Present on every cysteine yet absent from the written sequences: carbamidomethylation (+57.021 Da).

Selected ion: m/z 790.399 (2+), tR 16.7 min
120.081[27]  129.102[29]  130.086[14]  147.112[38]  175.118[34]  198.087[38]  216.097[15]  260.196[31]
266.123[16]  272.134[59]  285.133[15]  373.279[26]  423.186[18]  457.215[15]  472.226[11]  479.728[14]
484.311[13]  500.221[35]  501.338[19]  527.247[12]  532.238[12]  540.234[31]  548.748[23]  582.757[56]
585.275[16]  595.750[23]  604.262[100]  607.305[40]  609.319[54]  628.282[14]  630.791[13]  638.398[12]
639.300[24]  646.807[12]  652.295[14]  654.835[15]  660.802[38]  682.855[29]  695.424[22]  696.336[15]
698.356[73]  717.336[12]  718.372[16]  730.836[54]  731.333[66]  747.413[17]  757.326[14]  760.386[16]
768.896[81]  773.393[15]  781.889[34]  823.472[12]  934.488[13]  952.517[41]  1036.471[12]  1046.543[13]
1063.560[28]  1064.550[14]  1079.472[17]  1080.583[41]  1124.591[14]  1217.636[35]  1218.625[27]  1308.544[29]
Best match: [Carbamyl]-TAFHQEQGHQLLK - very high
Modifications: carbamylation on the N-terminus
Molecular formula: C69H106N22O21
Neutral mass: 1578.783 Da
Order not fixed by the main ion series: none
Fragment matches: 147.112 -> y1 | 260.196 -> y2 | 373.279 -> y3 | 501.338 -> y4 | 638.398 -> y5 | 695.424 -> y6 | 823.472 -> y7 | 952.517 -> y8 | 1080.583 -> y9 | 1217.636 -> y10 | 609.319 -> y10(2+) | 682.855 -> y11(2+) | 718.372 -> y12(2+) | 216.097 -> b2 | 500.221 -> b4 | 628.282 -> b5 | 757.326 -> b6 | 1079.472 -> b9 | 540.234 -> b9(2+) | 604.262 -> b10(2+) | 660.802 -> b11(2+) | 129.102 -> y1-H2O | 130.086 -> y1-NH3 | 484.311 -> y4-NH3 | 1063.560 -> y9-NH3 | 198.087 -> b2-H2O | 595.750 -> b10-NH3(2+) | 652.295 -> b11-NH3(2+) | 472.226 -> a4 | 781.889 -> prec-NH3(2+) | 266.123 -> int HQ | 285.133 -> int FH | 120.081 -> immonium F

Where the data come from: The sample derives from Homo sapiens. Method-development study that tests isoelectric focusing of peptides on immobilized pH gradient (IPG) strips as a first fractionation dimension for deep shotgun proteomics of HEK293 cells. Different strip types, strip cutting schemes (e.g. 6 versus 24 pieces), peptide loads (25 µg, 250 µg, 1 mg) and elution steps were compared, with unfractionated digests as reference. Digestion enzyme: trypsin. Fragmentation type: HCD.